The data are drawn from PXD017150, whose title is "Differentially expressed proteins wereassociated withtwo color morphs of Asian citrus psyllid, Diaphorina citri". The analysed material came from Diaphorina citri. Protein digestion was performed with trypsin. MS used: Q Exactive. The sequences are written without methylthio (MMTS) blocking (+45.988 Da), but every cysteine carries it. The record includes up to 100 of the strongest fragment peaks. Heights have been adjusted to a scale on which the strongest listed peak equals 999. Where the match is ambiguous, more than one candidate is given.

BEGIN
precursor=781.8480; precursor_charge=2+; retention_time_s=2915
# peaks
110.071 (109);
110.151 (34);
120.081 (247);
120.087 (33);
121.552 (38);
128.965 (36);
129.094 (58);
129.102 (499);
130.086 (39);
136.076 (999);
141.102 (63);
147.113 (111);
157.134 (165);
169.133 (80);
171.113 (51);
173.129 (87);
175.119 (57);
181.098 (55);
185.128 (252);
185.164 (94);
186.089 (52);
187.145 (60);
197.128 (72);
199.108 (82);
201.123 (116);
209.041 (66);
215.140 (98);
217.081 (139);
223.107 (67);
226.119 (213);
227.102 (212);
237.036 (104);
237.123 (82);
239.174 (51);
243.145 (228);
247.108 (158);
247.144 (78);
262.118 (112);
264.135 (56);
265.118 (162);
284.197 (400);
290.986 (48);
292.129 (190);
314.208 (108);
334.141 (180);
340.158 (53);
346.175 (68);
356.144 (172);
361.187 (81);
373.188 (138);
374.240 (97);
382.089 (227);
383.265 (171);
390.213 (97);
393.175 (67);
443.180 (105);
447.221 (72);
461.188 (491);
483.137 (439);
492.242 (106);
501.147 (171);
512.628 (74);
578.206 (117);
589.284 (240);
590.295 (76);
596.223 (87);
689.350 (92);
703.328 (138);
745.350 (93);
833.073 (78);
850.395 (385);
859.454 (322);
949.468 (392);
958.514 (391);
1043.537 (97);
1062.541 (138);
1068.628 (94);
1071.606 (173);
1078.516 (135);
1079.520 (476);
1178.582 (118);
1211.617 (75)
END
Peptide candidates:
* CSYTLVFNKPEES | almost certain
Monoisotopic mass: 1561.6793 Da
Explained intensity: 38%
Bond coverage: 7 of 12
From protein: Ubiquitin-ribosomal protein eS31 fusion protein (LOC103516984, Q0PY01)
Location: 144-156
Taxon: Diaphorina citri
Neutral mass: 1561.681 Da
Order not fixed by the main ion series: C1-S2, Y3-T4, P10-S13
Explained peaks:
136.076	immonium Y
461.188	y4
483.137	b4-H2O
949.468	y8
850.395	y7
120.081	immonium F
589.284	y5
382.089	b3-H2O
356.144	internal PEE
501.147	b4
217.081	y2-H2O
703.328	y6
1062.541	y9
314.208	internal TLV
443.180	y4-H2O
237.036	b2
390.213	internal FNK
596.223	b5-H2O
361.187	internal VFN
209.041	a2